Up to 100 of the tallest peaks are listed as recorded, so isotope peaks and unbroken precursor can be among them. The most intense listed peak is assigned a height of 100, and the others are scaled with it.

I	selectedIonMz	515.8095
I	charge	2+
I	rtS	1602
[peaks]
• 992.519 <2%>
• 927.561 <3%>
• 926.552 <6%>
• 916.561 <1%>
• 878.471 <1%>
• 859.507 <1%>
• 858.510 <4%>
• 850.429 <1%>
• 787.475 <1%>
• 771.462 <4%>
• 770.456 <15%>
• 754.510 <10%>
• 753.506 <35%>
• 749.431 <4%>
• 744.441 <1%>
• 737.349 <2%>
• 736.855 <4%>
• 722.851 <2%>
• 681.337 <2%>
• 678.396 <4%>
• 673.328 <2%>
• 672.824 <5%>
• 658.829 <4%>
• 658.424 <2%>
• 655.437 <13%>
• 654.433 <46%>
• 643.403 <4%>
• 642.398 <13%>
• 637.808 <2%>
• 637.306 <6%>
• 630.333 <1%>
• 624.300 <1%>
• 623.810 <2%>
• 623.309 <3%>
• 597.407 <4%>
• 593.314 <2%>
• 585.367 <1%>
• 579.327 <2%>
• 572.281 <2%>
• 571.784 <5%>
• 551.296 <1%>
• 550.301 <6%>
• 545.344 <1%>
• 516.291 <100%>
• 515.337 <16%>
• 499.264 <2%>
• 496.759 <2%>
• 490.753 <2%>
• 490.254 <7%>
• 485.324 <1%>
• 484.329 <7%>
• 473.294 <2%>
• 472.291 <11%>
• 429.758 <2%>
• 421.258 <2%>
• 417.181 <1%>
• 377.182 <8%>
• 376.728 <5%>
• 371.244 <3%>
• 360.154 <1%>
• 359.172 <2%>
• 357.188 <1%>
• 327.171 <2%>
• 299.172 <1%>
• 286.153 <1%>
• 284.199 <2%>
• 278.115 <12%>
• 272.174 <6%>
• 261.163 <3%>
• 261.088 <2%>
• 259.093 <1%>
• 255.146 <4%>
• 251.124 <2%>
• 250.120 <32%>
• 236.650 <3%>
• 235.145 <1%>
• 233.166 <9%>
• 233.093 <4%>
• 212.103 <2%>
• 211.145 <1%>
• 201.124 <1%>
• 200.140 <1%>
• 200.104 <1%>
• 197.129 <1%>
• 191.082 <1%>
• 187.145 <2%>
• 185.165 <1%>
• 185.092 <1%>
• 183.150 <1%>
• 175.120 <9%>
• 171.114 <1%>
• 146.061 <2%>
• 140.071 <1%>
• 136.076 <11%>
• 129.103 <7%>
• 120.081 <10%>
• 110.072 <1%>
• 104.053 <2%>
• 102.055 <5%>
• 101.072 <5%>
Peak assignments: {"175.120": "y1", "272.174": "y2", "371.244": "y3", "484.329": "y4", "597.407": "y5", "654.433": "y6", "753.506": "y7", "916.561": "y8", "278.115": "b2", "377.182": "b3", "255.146": "y2-NH3", "261.088": "b2-NH3", "359.172": "b3-H2O", "360.154": "b3-NH3", "417.181": "b4-NH3", "250.120": "a2", "171.114": "int GL", "197.129": "int VP", "284.199": "int GLL", "136.076": "immonium Y", "251.124": "a2 13C", "655.437": "y6 13C", "754.510": "y7 13C"}
Candidates:
  NYVGLLVPR: 99%
PTMs: none
Monoisotopic mass: 1029.5971 Da
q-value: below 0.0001
Protein: Haloacid dehalogenase domain protein hydrolase (DEACI_1653, A0A8S0X4Q8)
Protein's organism: Acididesulfobacillus acetoxydans
Measured neutral mass: 1029.604 Da
Probably mixed in: PIRPDERDYMAQINEAKEFVR [z=5] - b2 211.145, y3 421.258, y4 550.301, b5 579.327, y5 678.396, y6 749.431, y8 992.519

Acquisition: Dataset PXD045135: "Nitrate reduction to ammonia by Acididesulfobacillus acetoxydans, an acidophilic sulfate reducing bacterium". Species of origin: Acididesulfobacillus acetoxydans. Recorded for this sample: strain: DSM 29876; material: cells; medium: anoxic basal medium with glycerol and yeast extract; time: mid-exponential phase; treatment: nitrate as electron acceptor (20 mM nitrate). The digestion used trypsin. MS2 spectra: HCD, acquired on Orbitrap Exploris 480.